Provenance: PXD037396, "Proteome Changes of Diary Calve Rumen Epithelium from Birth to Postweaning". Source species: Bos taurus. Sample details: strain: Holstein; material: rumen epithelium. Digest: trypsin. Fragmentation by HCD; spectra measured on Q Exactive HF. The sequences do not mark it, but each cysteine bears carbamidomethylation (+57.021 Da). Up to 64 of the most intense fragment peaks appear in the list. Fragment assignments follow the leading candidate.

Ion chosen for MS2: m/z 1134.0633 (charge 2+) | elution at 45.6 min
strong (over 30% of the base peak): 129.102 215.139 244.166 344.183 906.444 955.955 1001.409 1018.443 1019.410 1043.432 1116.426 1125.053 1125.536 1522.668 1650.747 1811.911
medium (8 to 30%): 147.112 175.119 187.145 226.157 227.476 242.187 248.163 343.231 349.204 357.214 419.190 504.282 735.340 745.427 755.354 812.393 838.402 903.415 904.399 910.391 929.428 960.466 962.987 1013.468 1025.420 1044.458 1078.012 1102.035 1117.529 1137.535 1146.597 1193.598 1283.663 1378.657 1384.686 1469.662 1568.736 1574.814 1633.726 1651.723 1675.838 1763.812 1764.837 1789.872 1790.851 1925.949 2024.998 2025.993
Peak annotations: no ion series assigned
Proposed peptides: not identified